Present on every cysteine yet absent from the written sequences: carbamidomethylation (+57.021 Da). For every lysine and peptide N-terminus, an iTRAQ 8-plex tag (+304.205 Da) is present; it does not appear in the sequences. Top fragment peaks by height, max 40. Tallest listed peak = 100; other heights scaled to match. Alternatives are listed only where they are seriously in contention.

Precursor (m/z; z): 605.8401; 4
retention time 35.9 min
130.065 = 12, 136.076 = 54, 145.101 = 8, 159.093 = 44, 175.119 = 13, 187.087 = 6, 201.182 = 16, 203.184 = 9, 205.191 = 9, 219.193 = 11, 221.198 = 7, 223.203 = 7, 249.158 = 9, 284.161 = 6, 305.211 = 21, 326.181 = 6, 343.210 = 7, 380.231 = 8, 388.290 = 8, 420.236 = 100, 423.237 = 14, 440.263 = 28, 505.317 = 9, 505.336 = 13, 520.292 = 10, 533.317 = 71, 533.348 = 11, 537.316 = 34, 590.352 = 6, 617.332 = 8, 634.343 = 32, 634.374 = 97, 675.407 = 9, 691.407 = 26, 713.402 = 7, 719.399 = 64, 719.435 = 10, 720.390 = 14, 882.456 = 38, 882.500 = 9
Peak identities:
y1	175.12
y3	343.21
y4	440.26
y5	537.32
y6	634.37
y10^2	713.40
b1	420.24
b2	533.32
b3	719.40
b4	882.46
y3-NH3	326.18
y4-NH3	423.24
y5-NH3	520.29
y6-NH3	617.33
a2	505.34
a3	691.41
Y immonium	136.08
W immonium	159.09
cleaved tag	305.21
Candidate peptides:
- DLWYLETEKPPPPAR - confident, 99%
Calculated monoisotopic mass: 2419.3361 Da | Matched intensity: 75% | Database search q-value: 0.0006 | Neutral mass: 2419.331 Da | Residues whose order the peaks leave open: E6-K9, P13-A14

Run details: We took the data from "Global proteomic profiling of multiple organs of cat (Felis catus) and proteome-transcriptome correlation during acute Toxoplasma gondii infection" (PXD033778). In terms of species, the sample is from Felis catus. Conditions of this sample: time: 7 days post-infection. Proteins were cut into peptides with trypsin. For these measurements the instrument was TripleTOF 5600.